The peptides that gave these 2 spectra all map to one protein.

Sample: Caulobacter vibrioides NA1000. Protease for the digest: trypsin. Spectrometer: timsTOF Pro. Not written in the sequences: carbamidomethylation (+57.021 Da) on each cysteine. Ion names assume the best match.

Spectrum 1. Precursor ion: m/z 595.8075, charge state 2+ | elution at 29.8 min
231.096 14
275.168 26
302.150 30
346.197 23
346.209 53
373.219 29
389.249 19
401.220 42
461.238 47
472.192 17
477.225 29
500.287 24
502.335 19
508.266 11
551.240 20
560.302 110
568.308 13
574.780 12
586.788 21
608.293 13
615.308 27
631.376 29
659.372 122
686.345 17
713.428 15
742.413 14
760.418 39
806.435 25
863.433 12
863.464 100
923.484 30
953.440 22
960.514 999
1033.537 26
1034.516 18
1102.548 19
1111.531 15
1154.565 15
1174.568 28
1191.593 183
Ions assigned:
b2: 231.096
y3: 275.168
int PGF: 302.150
y4: 346.209
int PGFV: 401.220
y5: 461.238
int PGFVV: 500.287
y6: 560.302
y7: 659.372
y8: 806.435
y9: 863.464
y10: 960.514
Potential peptides:
* TEPGFVVDAAGK - 0.99

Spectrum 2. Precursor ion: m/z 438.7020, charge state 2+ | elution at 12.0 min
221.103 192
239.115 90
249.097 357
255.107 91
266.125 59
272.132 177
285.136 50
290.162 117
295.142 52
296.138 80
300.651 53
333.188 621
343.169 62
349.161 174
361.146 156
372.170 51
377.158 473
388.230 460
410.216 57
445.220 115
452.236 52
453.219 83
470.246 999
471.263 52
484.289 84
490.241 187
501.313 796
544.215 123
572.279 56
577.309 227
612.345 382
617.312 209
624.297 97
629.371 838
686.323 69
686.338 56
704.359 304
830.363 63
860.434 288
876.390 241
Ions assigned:
y5-NH3²⁺: 300.651
y3: 333.188
y4-H2O: 452.236
y4-NH3: 453.219
y4: 470.246
b5: 544.215
y5: 617.312
y6-H2O: 686.338
prec: 876.390
Potential peptides:
* GDSFHTGR - 0.99

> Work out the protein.
Membrane-bound aldehyde dehydrogenase, large subunit (CCNA_02352, A0A0H3CA84).

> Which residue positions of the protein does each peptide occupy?
TEPGFVVDAAGK (145-156), GDSFHTGR (553-560).

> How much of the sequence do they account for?
Coverage = 20/724 residues = 3%.